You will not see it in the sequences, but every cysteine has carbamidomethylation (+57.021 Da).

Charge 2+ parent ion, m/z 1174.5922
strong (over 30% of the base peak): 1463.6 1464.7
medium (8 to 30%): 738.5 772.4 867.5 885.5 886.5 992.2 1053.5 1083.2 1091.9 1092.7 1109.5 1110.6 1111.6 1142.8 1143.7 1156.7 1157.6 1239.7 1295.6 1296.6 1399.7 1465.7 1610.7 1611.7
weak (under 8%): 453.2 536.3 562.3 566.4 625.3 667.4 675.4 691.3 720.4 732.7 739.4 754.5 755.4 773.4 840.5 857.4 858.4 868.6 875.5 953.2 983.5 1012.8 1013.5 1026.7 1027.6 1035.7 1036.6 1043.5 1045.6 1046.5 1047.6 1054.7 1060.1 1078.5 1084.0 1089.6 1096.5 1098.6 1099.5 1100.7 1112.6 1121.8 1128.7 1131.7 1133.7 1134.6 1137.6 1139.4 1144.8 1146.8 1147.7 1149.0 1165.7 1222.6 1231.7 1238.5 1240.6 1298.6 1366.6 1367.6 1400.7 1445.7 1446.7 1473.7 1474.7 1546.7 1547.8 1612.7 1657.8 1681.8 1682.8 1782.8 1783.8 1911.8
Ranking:
1. LPILETAFPAGEPHPSPLDSIM[Oxidation] (confidence 99%)
Elemental formula: C107H166N24O33S | Backbone bonds with an ion: 11 of 21 | Termini: one end was not made by the enzyme | Order taken from the database: L1-L4, G11-E12, P13-H14, P15-S16, P17-D19, S20-M22
Assignments: 566.4 = b(5) | 667.4 = b(6) | 691.3 = y(6) | 720.4 = b(7)-H2O | 738.5 = b(7) | 739.4 = b(7) iso1 | 867.5 = b(8)-H2O | 868.6 = b(8)-H2O iso1 | 875.5 = y(8) | 885.5 = b(8) | 886.5 = b(8) iso1 | 992.2 = b(19)++ | 1053.5 = b(10) | 1054.7 = b(10) iso1 | 1083.2 = b(21)-H2O++ | 1092.7 = b(11)-H2O | 1109.5 = y(10) | 1165.7 = precursor-H2O++ | 1239.7 = b(12) | 1240.6 = b(12) iso1 | 1295.6 = y(12) | 1296.6 = y(12) iso1 | 1366.6 = y(13) | 1367.6 = y(13) iso1 | 1445.7 = y(14)-H2O | 1446.7 = y(14)-H2O iso1 | 1463.6 = y(14) | 1464.7 = y(14) iso1 | 1473.7 = b(14) | 1474.7 = b(14) iso1 | 1610.7 = y(15) | 1611.7 = y(15) iso1 | 1657.8 = b(16) | 1681.8 = y(16) | 1682.8 = y(16) iso1 | 1782.8 = y(17) | 1783.8 = y(17) iso1 | 1911.8 = y(18)

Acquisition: Acquisition: CID on Orbitrap Fusion ETD. Fragment masses are of low resolution, good to about 0.5 m/z. Sample: chemically synthesised peptides.